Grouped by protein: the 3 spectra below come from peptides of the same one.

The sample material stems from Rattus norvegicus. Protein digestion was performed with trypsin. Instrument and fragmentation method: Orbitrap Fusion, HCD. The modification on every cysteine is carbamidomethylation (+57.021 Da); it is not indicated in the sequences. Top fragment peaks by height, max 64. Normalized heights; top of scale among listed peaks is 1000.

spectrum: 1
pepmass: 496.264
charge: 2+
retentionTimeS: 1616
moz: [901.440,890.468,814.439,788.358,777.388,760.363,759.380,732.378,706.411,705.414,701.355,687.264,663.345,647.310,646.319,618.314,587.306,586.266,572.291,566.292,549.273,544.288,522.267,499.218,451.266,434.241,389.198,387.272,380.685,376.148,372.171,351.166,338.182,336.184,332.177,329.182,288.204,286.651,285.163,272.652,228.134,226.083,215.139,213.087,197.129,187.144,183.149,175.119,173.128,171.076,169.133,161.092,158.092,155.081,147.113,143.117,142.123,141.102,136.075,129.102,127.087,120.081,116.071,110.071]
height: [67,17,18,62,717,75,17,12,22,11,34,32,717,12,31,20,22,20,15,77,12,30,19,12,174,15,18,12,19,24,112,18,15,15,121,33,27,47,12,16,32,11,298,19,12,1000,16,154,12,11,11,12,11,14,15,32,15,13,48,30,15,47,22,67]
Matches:
- TLNPDYIR (almost certain)
Explained peaks: 136.075 -> imm Y, 158.092 -> y1-NH3, 175.119 -> y1, 187.144 -> a2, 197.129 -> b2-H2O, 213.087 -> internal PD, 215.139 -> b2, 228.134 -> internal LN, 288.204 -> y2, 329.182 -> b3, 332.177 -> y5^2, 376.148 -> internal PDY, 380.685 -> y6-NH3^2, 389.198 -> y6^2, 434.241 -> y3-NH3, 451.266 -> y3, 566.292 -> y4, 646.319 -> y5-NH3, 663.345 -> y5, 759.380 -> y6-H2O, 760.363 -> y6-NH3, 777.388 -> y6, 890.468 -> y7

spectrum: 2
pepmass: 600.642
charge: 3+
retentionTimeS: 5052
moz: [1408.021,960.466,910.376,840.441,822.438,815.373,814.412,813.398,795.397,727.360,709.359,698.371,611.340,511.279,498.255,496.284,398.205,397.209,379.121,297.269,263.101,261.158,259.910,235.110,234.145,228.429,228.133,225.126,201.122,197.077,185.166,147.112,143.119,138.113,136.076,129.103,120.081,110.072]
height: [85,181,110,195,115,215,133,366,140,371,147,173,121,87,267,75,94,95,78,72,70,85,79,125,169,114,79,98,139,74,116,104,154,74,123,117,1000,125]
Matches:
- TPAQISELFDSITYSK (almost certain)
Explained peaks: 120.081 -> imm F, 129.103 -> y1-H2O, 136.076 -> imm Y, 147.112 -> y1, 201.122 -> internal IS, 234.145 -> y2, 261.158 -> internal LF, 263.101 -> internal FD, 397.209 -> y3, 398.205 -> b4, 498.255 -> y4, 611.340 -> y5, 698.371 -> y6, 727.360 -> b7, 813.398 -> y7, 822.438 -> b8-H2O, 840.441 -> b8, 960.466 -> y8

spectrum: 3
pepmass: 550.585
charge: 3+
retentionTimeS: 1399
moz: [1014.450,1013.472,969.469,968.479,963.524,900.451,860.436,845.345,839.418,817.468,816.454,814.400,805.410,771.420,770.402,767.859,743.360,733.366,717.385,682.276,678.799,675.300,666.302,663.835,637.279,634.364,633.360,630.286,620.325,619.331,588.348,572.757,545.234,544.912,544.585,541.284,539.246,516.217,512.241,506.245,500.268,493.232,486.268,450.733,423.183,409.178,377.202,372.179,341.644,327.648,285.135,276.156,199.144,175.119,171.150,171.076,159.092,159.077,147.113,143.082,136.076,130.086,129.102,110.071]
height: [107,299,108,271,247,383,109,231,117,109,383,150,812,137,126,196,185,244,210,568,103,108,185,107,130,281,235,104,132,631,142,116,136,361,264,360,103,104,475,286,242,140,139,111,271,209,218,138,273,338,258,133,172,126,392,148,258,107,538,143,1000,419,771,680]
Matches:
- N[Deamidated]GKEDHYWLETEK (almost certain)
Explained peaks: 110.071 -> imm H, 129.102 -> y1-H2O, 130.086 -> y1-NH3, 136.076 -> imm Y, 147.113 -> y1, 159.092 -> imm W, 276.156 -> y2, 341.644 -> b6^2, 377.202 -> y3, 423.183 -> b7^2, 506.245 -> y4, 516.217 -> b8^2, 544.585 -> parent-H2O^3, 544.912 -> parent-NH3^3, 572.757 -> b9^2, 619.331 -> y5, 637.279 -> b10^2, 666.302 -> y10-H2O^2, 675.300 -> y10^2, 678.799 -> b11-H2O^2, 682.276 -> b6, 767.859 -> y12^2, 805.410 -> y6, 845.345 -> b7, 968.479 -> y7

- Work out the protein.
  Aminopeptidase N (Anpep, P15684).

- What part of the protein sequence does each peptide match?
  TPAQISELFDSITYSK (463-478), NGKEDHYWLETEK (593-605), TLNPDYIR (847-854).

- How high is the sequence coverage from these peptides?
  Coverage: 37 of 965 residues, 4%.